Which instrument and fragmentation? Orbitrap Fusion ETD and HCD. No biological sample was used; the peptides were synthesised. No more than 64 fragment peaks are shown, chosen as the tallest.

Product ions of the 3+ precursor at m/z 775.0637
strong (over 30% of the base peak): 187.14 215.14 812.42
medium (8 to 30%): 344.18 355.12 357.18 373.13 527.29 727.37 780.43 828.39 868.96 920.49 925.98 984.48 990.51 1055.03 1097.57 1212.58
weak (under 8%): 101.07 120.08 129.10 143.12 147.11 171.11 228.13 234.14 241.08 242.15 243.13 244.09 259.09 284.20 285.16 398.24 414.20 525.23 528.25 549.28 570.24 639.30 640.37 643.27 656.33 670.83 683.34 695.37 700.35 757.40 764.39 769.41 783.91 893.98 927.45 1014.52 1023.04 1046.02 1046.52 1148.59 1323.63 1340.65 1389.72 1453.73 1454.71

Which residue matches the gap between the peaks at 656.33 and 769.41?
The gap equals 113.08 and corresponds to leucine or isoleucine (L/I), which has a residue mass of 113.08.

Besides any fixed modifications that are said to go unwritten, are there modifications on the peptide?
Yes, report oxidation on M19.

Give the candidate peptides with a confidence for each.
LEENLGITIQDIGVGKDFM(ox)SK
Certainty: very strong

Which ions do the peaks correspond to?
101.07 = immonium Q, 120.08 = immonium F, 129.10 = y1-H2O, 147.11 = y1, 215.14 = a2, 234.14 = y2, 243.13 = b2, 284.20 = internal LGI, 285.16 = internal NLG, 344.18 = a3, 355.12 = internal EEN-H2O, 357.18 = internal ENL, 373.13 = internal EEN, 398.24 = internal NLGI, 414.20 = internal ENLG, 528.25 = y4, 549.28 = y10²⁺, 639.30 = b6-NH3, 643.27 = y5, 656.33 = b6, 670.83 = y12²⁺, 695.37 = y13-CH4SO²⁺, 727.37 = y13²⁺, 764.39 = y7-CH4SO, 769.41 = b7, 828.39 = y7, 920.49 = y9-CH4SO, 927.45 = y8, 984.48 = y9, 1097.57 = y10, 1148.59 = y11-CH4SO, 1212.58 = y11, 1323.63 = y12-NH3, 1340.65 = y12, 1389.72 = y13-CH4SO, 1453.73 = y13, 1454.71 = y13 13C